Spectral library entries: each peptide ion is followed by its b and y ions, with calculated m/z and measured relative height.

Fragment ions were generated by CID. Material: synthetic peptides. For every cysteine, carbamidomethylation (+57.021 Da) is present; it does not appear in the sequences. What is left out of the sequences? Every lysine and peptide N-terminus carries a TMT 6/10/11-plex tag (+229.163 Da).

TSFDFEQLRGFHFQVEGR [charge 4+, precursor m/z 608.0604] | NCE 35
230.6293|2 "y4(2+)",232.1404|13 "y2",359.5139|4 "y9(3+)",361.1830|9 "y3",368.1928|10 "y6(2+)",418.2499|1 "b2",436.7223|4 "y7(2+)",460.2514|35 "y4",491.9285|11 "y12(3+)",510.2565|1 "y8(2+)",
534.9427|3 "y13(3+)",538.7672|3 "y9(2+)",565.3184|40 "b3",583.9655|100 "y14(3+)",588.3100|30 "y5",614.6439|7 "b13(3+)",616.8178|3 "y10(2+)",657.3301|44 "b14(3+)",671.3306|1 "y16(3+)",673.3598|5 "y11(2+)",
677.3536|3 "b9(2+)",680.3453|46 "b4",690.3529|13 "b15(3+)",700.3413|4 "y17(3+)",705.8644|4 "b10(2+)",733.3671|19 "b16(3+)",735.3784|31 "y6",737.3891|10 "y12(2+)",752.3743|4 "b17(3+)",779.3986|62 "b11(2+)",
801.9104|8 "y13(2+)",827.4137|6 "b5",847.9280|95 "b12(2+)",872.4373|2 "y7",875.4446|4 "y14(2+)",921.4623|5 "b13(2+)",932.9581|1 "y15(2+)",956.4563|6 "b6",985.4915|1 "b14(2+)"

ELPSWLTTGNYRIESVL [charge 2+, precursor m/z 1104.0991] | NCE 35
359.2128|31 "b1",472.2969|45 "b2",525.7825|1 "y9(2+)",560.3290|2 "y5",569.3496|4 "b3",656.3817|11 "b4",683.3723|1 "y12(2+)",716.4301|6 "y6",776.4119|2 "y13(2+)",819.9279|1 "y14(2+)",
824.4382|35 "b12(2+)",842.4610|24 "b5",868.4543|4 "y15(2+)",879.4935|7 "y7",880.9803|11 "b13(2+)",924.9963|9 "y16(2+)",945.5016|38 "b14(2+)",955.5450|33 "b6",989.0176|46 "b15(2+)",993.5364|9 "y8",
1038.5518|100 "b16(2+)",1050.5579|18 "y9",1056.5928|15 "b7",1151.6055|22 "y10",1157.6404|8 "b8",1214.6619|3 "b9",1252.6532|41 "y11",1328.7048|6 "b10",1365.7373|27 "y12",1491.7681|5 "b11",
1551.8165|11 "y13",1638.8486|8 "y14",1647.8693|4 "b12",1735.9014|94 "y15",1848.9855|18 "y16",1977.0280|1 "b15"

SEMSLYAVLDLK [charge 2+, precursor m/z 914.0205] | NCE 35
317.2022|6 "b1",376.2757|88 "y1",444.2918|6 "y6(2+)",446.2448|12 "b2",489.3598|100 "y2",577.2853|24 "b3",582.3655|6 "y8(2+)",604.3867|18 "y3",625.8815|18 "y9(2+)",664.3173|29 "b4",
691.4017|12 "y10(2+)",717.4708|35 "y4",755.9230|12 "y11(2+)",777.4014|71 "b5",816.5392|41 "y5",887.5764|59 "y6",940.4647|41 "b6",1011.5018|53 "b7",1050.6396|47 "y7",1110.5703|35 "b8",
1163.7238|12 "y8",1223.6543|12 "b9",1250.7557|18 "y9",1338.6813|76 "b10",1381.7963|12 "y10",1451.7654|29 "b11"

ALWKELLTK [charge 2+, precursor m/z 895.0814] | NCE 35
301.2073|19 "b1",376.2757|69 "y1",414.2914|35 "b2",477.3234|76 "y2",479.3179|7 "b4(2+)",543.8392|27 "b5(2+)",590.4075|51 "y3",595.3997|22 "y6(2+)",600.3707|50 "b3",656.9233|30 "b7(2+)",
688.4393|24 "y7(2+)",703.4915|71 "y4",707.4471|24 "b8(2+)",744.9813|100 "y8(2+)",832.5341|72 "y5",957.6286|66 "b4",1086.6711|77 "b5",1189.7920|54 "y6",1199.7552|63 "b6",1312.8394|70 "b7",
1375.8713|48 "y7",1413.8870|44 "b8",1488.9554|27 "y8"

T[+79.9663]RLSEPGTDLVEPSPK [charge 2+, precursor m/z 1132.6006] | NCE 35
376.2757|9 "y1",411.1842|2 "b1",473.3285|52 "y2",557.3213|5 "y8(2+)",560.3605|20 "y3",567.2853|3 "b2",576.2866|3 "b8(2+)",657.4133|100 "y4",680.3694|3 "b3",684.8823|1 "y11(2+)",
690.3421|2 "b10(2+)",739.8763|1 "b11(2+)",749.4036|10 "y12(2+)",767.4014|5 "b4",786.4559|23 "y5",792.9196|2 "y13(2+)",849.4616|6 "y14(2+)",885.5243|5 "y6",896.4440|46 "b5",927.5121|43 "y15(2+)",
944.9664|48 "b15(2+)",993.4968|3 "b6",998.6083|89 "y7",1050.5182|2 "b7",1113.6353|5 "y8",1151.5659|1 "b8",1214.6830|4 "y9",1266.5929|33 "b9",1271.7045|2 "y10",1368.7572|71 "y11",
1379.6769|2 "b10",1478.7454|14 "b11",1497.7998|7 "y12",1584.8318|3 "y13",1607.7880|30 "b12",1697.9159|1 "y14",1791.8727|3 "b14",1854.0170|6 "y15",1888.9255|2 "b15"

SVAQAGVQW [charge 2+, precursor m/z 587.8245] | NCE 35
205.0972|15 "y1",317.2022|4 "b1",333.1557|58 "y2",416.2707|8 "b2",432.2242|6 "y3",487.3078|19 "b3",489.2456|15 "y4",560.2827|37 "y5",615.3663|19 "b4",686.4034|21 "b5",
688.3413|13 "y6",743.4249|27 "b6",759.3784|6 "y7",842.4933|100 "b7",858.4468|2 "y8",970.5519|37 "b8"